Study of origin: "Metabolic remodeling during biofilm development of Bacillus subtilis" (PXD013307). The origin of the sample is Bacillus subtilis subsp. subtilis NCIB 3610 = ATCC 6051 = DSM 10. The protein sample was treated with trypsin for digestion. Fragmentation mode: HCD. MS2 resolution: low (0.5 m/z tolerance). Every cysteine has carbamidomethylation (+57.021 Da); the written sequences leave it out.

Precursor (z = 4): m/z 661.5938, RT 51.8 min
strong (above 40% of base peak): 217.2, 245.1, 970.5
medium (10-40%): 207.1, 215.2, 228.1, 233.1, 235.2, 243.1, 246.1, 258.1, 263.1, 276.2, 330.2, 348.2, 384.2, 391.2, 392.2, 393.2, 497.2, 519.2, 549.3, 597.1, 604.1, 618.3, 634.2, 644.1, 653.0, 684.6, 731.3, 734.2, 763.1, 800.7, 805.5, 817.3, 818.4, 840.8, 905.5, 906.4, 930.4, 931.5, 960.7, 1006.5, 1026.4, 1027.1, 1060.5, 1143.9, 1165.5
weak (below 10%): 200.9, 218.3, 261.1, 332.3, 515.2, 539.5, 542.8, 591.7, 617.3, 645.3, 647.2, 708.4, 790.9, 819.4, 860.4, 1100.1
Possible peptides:
1) LMISFLEEAGHHIAAYEIVKDEK (0.99)
Modified residues: none | Chemical formula: C120H187N29O36S | Precursor mass error: +1.8 ppm | Backbone bonds with an ion: 16 of 22 | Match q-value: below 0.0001 | Source protein: Molybdenum cofactor biosynthesis protein B (moaB, O34457) | Position in protein: 35-57 | Species: Bacillus subtilis
Ions assigned: a2 = 217.2, b2 = 245.1, y2-H2O = 258.1, y2 = 276.2, a3 = 330.2, y3 = 391.2, y4 = 519.2, y5 = 618.3, y12++ = 708.4, y6 = 731.3, y20+++ = 763.1, y14++ = 805.5, y15++ = 840.8, y7 = 860.4, y16++ = 905.5, y17++ = 970.5, y8-NH3 or a9 = 1006.5, y18++ = 1026.4, y19++ = 1100.1, y10 = 1165.5